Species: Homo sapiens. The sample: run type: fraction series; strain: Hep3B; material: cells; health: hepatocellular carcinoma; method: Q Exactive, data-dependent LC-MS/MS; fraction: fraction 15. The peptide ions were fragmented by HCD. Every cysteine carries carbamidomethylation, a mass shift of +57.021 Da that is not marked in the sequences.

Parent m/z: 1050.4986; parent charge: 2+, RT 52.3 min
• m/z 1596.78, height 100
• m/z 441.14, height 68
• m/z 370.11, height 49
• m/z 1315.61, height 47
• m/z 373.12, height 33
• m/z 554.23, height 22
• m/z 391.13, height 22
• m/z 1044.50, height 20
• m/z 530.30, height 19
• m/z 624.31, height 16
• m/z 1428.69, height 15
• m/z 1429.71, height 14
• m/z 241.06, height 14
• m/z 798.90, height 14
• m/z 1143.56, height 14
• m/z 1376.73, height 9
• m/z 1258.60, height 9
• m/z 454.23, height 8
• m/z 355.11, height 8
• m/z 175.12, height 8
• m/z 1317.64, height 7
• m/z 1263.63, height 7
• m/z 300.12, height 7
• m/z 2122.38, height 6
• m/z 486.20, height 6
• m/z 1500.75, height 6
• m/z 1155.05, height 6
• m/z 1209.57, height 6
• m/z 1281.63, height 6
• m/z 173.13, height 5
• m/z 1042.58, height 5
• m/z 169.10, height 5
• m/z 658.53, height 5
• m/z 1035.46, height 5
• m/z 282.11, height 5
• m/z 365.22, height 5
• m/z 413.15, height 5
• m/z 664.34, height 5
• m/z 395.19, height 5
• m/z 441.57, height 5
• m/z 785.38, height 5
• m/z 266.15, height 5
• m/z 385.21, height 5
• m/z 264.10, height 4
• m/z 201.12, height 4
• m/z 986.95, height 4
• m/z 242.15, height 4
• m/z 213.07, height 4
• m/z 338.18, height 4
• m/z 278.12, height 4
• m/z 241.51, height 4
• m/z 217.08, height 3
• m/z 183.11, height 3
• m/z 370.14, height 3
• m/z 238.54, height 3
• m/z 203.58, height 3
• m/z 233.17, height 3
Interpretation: ETCLPALGDVFCIAQSYR 0.99
Modifications: only the fixed ones
Elemental formula: C91H142N24O29S2
Monoisotopic mass: 2098.9816 Da
Cleavages seen: 10 of 17
Species: Homo sapiens
Measured neutral mass: 2098.983 Da
Order taken from the database: E1-C3, P5-A6, F11-I13, A14-S16
What each peak is:
175.12	y1
338.18	y2
624.31	y5
1044.50	y8
1143.56	y9
1258.60	y10
1315.61	y11
1428.69	y12
1596.78	y14
798.90	y14²⁺
391.13	b3
785.38	b7
373.12	b3-H2O
486.20	b4-H2O
169.10	PA internal
242.15	ALG internal
385.21	LGDV internal
454.23	PALGD internal